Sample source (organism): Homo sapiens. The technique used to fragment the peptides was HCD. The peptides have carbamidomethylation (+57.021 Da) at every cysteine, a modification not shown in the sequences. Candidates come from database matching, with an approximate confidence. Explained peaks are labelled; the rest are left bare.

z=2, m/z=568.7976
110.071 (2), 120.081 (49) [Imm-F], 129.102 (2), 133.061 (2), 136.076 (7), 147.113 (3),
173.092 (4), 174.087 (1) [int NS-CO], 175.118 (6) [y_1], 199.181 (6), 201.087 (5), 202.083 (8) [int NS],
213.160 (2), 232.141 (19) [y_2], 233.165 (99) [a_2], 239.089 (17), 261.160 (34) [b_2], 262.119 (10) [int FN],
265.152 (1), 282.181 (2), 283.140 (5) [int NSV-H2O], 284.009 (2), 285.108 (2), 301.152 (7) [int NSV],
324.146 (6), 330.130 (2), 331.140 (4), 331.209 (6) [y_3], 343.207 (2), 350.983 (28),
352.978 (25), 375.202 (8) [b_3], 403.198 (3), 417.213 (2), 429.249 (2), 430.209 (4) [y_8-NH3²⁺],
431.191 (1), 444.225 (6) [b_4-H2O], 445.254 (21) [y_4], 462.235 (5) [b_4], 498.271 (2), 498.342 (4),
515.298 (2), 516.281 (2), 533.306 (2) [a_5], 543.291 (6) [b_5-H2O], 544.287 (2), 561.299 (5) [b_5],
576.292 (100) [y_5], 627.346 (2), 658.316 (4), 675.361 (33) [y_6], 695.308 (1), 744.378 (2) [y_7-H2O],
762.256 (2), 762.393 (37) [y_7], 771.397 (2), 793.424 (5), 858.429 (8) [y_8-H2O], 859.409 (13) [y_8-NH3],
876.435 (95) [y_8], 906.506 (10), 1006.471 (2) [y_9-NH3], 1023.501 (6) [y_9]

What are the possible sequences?
LFNSVMNVGR
Confidence: very strong, 99%

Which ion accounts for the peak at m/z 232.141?
At m/z 232.141 the ion is y_2, which denotes the last 2 residues (GR), charge 1+.